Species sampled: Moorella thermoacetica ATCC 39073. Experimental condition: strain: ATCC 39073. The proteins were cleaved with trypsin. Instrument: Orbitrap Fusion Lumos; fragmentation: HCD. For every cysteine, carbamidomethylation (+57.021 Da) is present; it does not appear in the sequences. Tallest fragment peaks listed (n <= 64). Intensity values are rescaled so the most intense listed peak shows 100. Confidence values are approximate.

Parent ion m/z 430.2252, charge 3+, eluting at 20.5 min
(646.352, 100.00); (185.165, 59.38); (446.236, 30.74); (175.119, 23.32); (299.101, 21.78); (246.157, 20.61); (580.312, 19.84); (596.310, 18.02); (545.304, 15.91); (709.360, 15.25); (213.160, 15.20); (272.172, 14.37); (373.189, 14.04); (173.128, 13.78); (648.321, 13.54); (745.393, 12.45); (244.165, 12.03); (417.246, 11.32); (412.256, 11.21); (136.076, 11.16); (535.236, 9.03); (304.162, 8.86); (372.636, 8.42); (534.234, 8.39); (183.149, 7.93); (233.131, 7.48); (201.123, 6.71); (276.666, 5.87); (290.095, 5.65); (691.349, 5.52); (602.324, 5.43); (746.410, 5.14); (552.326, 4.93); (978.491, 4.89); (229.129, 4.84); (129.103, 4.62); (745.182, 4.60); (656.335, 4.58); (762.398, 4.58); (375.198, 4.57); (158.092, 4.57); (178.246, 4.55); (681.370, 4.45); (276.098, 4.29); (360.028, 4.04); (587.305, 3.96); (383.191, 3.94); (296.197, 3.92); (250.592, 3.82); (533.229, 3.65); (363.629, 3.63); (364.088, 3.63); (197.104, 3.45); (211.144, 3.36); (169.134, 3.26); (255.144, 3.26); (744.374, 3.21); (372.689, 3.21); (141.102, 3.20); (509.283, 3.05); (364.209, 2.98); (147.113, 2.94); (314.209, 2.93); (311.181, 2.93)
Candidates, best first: {"PGRPTAEYIER": "secure"}
Mods: none
Molecular formula: C56H89N17O18
Precursor mass error: -2.6 ppm
Bond coverage: 7 of 10
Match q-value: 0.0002
Precursor neutral mass: 1287.654 Da
Order not shown by the fragments: G2-R3, P4-T5, A6-E7
Peak assignments: y1 +R = 175.119 | y2 +E = 304.162 | y3 +I = 417.246 | y8 = 978.491 | y10++ +GR = 596.310 | b3 +PGR = 311.181 | b5 +PT = 509.283 | b5++ = 255.144 | b7 +AE = 709.360 | y1-NH3 = 158.092 | y10-H2O++ = 587.305 | b7-H2O = 691.349 | a7 = 681.370 | int. EYIE = 535.236 | Imm-Y = 136.076